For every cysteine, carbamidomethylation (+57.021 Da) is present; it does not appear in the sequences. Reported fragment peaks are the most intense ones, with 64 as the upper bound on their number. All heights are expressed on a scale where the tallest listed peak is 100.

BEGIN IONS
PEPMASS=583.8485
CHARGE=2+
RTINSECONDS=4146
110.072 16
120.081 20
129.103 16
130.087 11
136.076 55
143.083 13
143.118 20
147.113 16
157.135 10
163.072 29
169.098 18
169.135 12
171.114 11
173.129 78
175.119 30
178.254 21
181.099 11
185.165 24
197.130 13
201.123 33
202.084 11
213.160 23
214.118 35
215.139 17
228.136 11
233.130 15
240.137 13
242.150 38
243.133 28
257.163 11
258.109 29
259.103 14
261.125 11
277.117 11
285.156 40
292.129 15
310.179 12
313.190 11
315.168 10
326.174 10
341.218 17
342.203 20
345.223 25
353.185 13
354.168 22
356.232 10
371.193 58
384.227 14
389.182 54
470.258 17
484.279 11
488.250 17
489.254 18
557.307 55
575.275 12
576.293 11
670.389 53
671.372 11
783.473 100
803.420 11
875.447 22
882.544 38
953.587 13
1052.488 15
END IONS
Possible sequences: {"AAAAVILPDLGR": 0.99}
Modifications: none | Calculated mass: 1165.6819 Da | Precursor error: +0.5 ppm | Observed mass: 1165.682 Da | Termini: one end was not made by the enzyme
Annotated peaks:
143.083: b2
175.119: y1
214.118: b3
242.150: internal AAV
257.163: a4
285.156: b4
313.190: internal AAAV
326.174: internal LPD
345.223: y3
356.232: a5
384.227: b5
557.307: y5
670.389: y6
783.473: y7
882.544: y8
953.587: y9

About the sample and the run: Organism of origin: Moorella thermoacetica ATCC 39073. Sample conditions: strain: ATCC 39073. Enzyme: trypsin. The fragmentation method was HCD, and the measurements were made on Orbitrap Fusion Lumos.